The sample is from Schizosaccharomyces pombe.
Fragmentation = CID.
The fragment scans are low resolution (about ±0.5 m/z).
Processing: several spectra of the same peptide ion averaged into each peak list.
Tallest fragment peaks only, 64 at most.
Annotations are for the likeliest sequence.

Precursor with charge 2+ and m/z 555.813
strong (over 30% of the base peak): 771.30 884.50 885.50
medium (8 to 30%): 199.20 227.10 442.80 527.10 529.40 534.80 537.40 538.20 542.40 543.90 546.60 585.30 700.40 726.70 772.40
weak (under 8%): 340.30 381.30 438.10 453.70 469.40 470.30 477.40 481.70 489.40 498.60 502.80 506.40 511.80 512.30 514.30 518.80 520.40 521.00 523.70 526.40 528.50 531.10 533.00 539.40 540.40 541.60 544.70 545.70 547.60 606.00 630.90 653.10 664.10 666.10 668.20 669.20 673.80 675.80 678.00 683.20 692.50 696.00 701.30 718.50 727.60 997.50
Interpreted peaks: 199.20 a2, 227.10 b2, 340.30 b3, 381.30 y3, 442.80 y8²⁺, 526.40 b5, 546.60 p-H2O²⁺, 585.30 y5, 700.40 y6, 701.30 y6 isotope, 771.30 y7, 772.40 y7 isotope, 884.50 y8, 885.50 y8 isotope, 997.50 y9
Shortlist:
* ILIADFGFSK (confidence 0.99)
Monoisotopic mass: 1109.6121 Da | Explained intensity: 48% | Protein match: Calcium/calmodulin-dependent protein kinase type II (cmk2, O42844) | Organism: Schizosaccharomyces pombe | Order taken from the database: F6-G7, F8-K10